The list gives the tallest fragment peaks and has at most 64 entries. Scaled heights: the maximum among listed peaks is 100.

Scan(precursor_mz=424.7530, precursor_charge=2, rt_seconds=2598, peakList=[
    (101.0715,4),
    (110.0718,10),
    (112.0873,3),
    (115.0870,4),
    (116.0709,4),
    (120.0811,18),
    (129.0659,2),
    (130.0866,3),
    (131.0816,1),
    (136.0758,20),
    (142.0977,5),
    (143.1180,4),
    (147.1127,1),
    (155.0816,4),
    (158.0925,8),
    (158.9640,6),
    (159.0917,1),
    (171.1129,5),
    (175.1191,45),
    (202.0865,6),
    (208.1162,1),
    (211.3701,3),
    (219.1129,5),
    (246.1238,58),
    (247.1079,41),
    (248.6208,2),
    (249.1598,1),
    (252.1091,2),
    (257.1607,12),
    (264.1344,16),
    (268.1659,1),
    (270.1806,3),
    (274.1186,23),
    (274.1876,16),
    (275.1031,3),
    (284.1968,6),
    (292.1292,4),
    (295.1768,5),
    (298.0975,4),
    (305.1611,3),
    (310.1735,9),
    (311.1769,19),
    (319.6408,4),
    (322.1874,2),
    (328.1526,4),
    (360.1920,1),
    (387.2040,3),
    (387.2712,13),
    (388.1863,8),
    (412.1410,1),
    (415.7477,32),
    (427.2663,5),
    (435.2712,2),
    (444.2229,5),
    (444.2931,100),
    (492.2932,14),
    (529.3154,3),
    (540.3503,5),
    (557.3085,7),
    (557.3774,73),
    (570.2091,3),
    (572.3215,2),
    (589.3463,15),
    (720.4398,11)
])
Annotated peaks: 101.0715 (a1), 112.0873 (immonium R-NH3), 136.0758 (immonium Y), 143.1180 (int(LG-CO)), 158.0925 (y1-NH3), 171.1129 (int(LG)), 175.1191 (y1), 257.1607 (y2-NH3), 264.1344 (a2), 270.1806 (int(GLV)), 274.1186 (b2-H2O), 274.1876 (y2), 275.1031 (b2-NH3), 284.1968 (int(LGL)), 292.1292 (b2), 387.2040 (b3-H2O), 387.2712 (y3), 388.1863 (b3-NH3), 415.7477 (p-H2O++), 427.2663 (y4-NH3), 444.2229 (b4-H2O), 444.2931 (y4), 540.3503 (y5-NH3), 557.3085 (b5-H2O), 557.3774 (y5), 720.4398 (y6)
Ranked matches:
1. QYLGLVR | 99%
Modifications: none
Formula: C39H65N11O10
Theoretical neutral mass: 847.4916 Da
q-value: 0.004
Organism: Homo sapiens
Neutral mass: 847.491 Da
Termini: one end was not made by the enzyme
Residues the ladder does not order: none

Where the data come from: The origin of the sample is Homo sapiens. The digest was prepared with trypsin. Spectra were acquired by HCD fragmentation; the instrument was Q Exactive HF.